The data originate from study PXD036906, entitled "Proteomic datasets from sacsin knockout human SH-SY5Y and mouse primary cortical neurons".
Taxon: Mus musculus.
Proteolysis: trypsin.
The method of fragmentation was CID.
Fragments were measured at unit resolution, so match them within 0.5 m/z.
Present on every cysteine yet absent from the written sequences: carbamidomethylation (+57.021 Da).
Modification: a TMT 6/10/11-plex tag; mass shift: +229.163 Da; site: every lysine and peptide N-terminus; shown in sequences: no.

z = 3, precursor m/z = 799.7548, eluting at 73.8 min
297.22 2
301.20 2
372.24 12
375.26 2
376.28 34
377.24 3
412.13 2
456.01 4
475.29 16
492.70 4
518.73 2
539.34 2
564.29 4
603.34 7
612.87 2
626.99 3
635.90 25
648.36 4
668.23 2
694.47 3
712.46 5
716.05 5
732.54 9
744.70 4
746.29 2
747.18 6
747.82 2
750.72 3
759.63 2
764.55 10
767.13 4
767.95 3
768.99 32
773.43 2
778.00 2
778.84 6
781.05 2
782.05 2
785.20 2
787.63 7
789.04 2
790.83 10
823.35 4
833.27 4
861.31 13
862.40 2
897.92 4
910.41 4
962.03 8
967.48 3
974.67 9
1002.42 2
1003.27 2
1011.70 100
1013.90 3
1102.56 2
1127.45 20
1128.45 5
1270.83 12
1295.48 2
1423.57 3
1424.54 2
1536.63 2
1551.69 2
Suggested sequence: AAPPQESGCPAQLEEQVK [99%]
Elemental formula: C97[13C]8H171N25[15N]2O34S
Precursor error: +0.6 ppm
Bonds covered: 15 of 17
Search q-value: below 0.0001
Protein: Probable ATP-dependent RNA helicase DDX20 (Ddx20, Q9JJY4)
Organism: Mus musculus
Observed mass: 2396.243 Da
Stretches of unproven order: P3-Q5
Matched peaks:
y1: 376.28
y2: 475.29
y3: 603.34
y4: 732.54
y5: 861.31
y6: 974.67
y7: 1102.56
y9: 1270.83
y9^2+: 635.90
y10^2+: 716.05
y11^2+: 744.70
b1: 301.20
b2: 372.24
b5: 694.47
b6: 823.35
b7: 910.41
b8: 967.48
b9: 1127.45
b9^2+: 564.29
b10^2+: 612.87
b11: 1295.48
b11^2+: 648.36
b12: 1423.57
b12^2+: 712.46
b13: 1536.63
b13^2+: 768.99
b15^2+: 897.92
b16^2+: 962.03
b17^2+: 1011.70
b17-H2O^2+: 1002.42
y1 isotope: 377.24
y5 isotope: 862.40
b9 isotope: 1128.45
b12 isotope: 1424.54